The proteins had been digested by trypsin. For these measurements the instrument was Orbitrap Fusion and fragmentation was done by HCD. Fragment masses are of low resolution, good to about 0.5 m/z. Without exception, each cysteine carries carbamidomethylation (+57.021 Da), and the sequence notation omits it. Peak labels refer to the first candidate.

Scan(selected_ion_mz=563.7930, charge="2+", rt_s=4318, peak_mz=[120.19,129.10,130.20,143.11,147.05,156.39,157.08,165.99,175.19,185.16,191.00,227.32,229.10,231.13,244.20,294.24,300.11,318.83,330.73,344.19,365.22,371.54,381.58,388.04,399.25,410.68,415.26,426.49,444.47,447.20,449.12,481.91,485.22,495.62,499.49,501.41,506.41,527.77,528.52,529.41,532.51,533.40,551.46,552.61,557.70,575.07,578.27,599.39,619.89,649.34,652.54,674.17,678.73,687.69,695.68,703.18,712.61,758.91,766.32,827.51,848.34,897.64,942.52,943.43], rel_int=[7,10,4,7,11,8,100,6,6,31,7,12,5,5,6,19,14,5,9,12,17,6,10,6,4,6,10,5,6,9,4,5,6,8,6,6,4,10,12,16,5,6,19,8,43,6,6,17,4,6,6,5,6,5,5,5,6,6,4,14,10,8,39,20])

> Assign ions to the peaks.
147.05 [y1]; 294.24 [y2]; 365.22 [y3]; 712.61 [y6]; 827.51 [y7]; 942.52 [y8]; 185.16 [b2]; 415.26 [b4]; 129.10 [y1-H2O]; 157.08 [a2]; 300.11 [b3 or y5^2]; 599.39 [y5 or b6]; 120.19 [immonium F]; 943.43 [y8 M+1]

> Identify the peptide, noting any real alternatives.
ALDDLAYAFK
Confidence: very strong
Not ruled out: n/a

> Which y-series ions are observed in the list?
y1, y2, y3, y6, y7 and y8.

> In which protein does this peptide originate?
Aspartate ammonia-lyase (KEC54_22300, A0AAX3WC87), residues 271 to 280 (other genes whose proteins hold it: 2).

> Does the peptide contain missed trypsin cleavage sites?
It has none.

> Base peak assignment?
That peak, m/z 157.08, is a2: the first 2 residues (AL), charge 1+, minus CO.